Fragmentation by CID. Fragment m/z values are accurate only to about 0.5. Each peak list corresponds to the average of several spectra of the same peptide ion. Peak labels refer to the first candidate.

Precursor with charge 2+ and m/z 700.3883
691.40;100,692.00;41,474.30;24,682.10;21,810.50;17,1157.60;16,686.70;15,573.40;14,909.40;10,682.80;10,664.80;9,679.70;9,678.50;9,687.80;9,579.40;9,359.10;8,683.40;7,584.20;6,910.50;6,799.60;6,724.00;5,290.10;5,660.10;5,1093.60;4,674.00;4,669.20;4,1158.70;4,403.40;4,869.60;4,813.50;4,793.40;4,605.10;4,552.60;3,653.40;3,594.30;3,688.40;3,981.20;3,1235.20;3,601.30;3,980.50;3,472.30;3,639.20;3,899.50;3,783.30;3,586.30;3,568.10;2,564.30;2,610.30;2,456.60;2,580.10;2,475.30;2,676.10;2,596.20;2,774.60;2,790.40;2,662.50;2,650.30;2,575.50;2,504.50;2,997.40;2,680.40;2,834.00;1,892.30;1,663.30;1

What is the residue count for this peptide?
It has 12 residues.

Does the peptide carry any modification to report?
No modifications to list.

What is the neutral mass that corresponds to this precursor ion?
Applying (m/z − 1.00728) × 2 yields 1398.762 Da.

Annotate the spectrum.
m/z 290.10: y2 +DR
m/z 403.40: y3 +L
m/z 474.30: y4 +A
m/z 573.40: y5 +V
m/z 686.70: y6 +L
m/z 1157.60: y10
m/z 579.40: y10(2+)
m/z 601.30: b5
m/z 584.20: b5-NH3
m/z 810.50: b7-NH3
m/z 909.40: b8-NH3
m/z 980.50: b9-NH3
m/z 1093.60: b10-NH3
m/z 691.40: parent-H2O(2+)
m/z 475.30: y4 isotope
m/z 687.80: y6 isotope
m/z 910.50: b8-NH3 isotope
m/z 1158.70: y10 isotope

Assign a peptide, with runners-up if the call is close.
QNPFNLLVALDR
P(correct): 0.99

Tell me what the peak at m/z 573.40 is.
m/z 573.40 is assigned as y5, that is, the last 5 residues (VALDR), charge 1+.

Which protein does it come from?
Alpha-glucosidase (agl1, Q9C0Y4), residues 855 to 866.

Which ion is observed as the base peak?
That's parent-H2O(2+) at m/z 691.40, in other words the whole peptide after loss of water.